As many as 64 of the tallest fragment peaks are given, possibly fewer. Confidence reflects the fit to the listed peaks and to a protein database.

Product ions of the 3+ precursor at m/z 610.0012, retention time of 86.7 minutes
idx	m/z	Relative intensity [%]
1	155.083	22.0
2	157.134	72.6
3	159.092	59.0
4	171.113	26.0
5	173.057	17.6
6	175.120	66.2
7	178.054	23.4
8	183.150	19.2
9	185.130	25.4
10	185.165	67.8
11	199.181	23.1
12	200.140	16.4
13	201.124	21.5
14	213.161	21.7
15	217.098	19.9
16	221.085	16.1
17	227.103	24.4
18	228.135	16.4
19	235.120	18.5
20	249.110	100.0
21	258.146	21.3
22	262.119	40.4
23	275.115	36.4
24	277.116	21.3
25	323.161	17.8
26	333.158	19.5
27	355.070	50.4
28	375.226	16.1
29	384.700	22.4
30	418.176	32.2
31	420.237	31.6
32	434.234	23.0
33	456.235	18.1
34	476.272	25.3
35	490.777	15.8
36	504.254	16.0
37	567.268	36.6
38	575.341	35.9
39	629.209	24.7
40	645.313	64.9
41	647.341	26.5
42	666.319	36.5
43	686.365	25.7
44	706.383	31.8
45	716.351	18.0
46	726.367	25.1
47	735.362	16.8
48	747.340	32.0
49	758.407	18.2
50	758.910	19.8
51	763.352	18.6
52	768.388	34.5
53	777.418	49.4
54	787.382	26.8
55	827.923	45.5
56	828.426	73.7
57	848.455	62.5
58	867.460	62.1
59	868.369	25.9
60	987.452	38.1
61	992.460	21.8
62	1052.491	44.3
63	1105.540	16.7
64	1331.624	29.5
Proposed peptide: PGSVKPSDVLAAMVTVEK
Match probability: 0.99
Mods: none; Molecular formula: C80H138N20O26S; Mass error: +0.3 ppm; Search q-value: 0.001; Organism: Chlamydomonas reinhardtii; Order not fixed by the main ion series: P1-G2, S3-D8, V16-K18
Fragment assignments:
m/z 375.226: y3
m/z 476.272: y4
m/z 575.341: y5
m/z 706.383: y6
m/z 777.418: y7
m/z 848.455: y8
m/z 155.083: b2
m/z 768.388: b8
m/z 384.700: b8(2+)
m/z 867.460: b9
m/z 434.234: b9(2+)
m/z 490.777: b10(2+)
m/z 258.146: y2-18

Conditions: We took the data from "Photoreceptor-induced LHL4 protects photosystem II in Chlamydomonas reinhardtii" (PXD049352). Species of origin: Chlamydomonas reinhardtii. Enzyme: trypsin. Instrument of acquisition: Orbitrap Exploris 480.